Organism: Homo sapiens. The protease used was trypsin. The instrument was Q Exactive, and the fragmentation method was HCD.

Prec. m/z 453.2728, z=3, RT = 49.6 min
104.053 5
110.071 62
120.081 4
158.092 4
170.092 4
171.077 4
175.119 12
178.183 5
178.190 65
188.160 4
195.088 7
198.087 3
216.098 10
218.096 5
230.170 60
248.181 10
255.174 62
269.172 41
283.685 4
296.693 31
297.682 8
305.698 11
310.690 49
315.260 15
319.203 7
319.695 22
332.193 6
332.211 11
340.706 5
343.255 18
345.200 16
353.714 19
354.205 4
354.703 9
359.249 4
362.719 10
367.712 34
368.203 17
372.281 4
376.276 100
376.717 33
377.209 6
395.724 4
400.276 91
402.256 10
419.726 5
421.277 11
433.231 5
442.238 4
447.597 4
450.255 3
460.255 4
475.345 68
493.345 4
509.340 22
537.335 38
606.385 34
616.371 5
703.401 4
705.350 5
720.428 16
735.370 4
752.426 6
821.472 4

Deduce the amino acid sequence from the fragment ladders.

From precursor m/z 453.2728 and charge 3+, the neutral mass comes to 1356.797 Da.

y series | from C-terminus | start H2O + H+ (19.018):
y1 376.276: +357.258 = K(+229.16)
y2 475.345: +99.069 = V
y3 606.385: +131.040 = M
y4 720.428: +114.043 = N
y5 821.472: +101.044 = T
Going from the last y ion to the whole peptide (MH+): 536.33 = a stretch that the mass alone does not identify

b series, reading in from the N-terminus, initial value a proton (1.007):
b1 343.255: +342.248 = L/I with the terminal +229.16
b2 400.276: +57.021 = G
b3 537.335: +137.059 = H
b5 752.426: +215.091 = a gap that may be N + T, or Q + S (this step gives no order)
MH+ minus water minus the last b ion: 587.37 = a stretch that the mass alone does not identify

Answer: the peptide is [TMT6plex]-IGHTNMVK[TMT6plex], with calculated mass 1356.795 Da. The ladders do not distinguish L from I.

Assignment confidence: firm, 99%
Annotation: y(1) 376.276, b(2) 400.276, y(2) 475.345, immonium H 110.071, tag ion 230.170, b(4)-H2O++ 310.690, b(3)++ 269.172, b(3) 537.335, b(5)-H2O++ 367.712, y(3) 606.385, b(5)++ 376.717, a(3) 509.340, b(4)++ 319.695, b(1) 343.255, b(5)-NH3++ 368.203, y(4) 720.428, a(1) 315.260, int(TN) 216.098, int(GH) 195.088, b(5) 752.426, b(6)-H2O++ 433.231, immonium M 104.053, p-NH3+++ 447.597, y(1)-NH3 359.249, y(4)-NH3 703.401, a(2) 372.281, y(5) 821.472, b(6)++ 442.238, int(TN-H2O) 198.087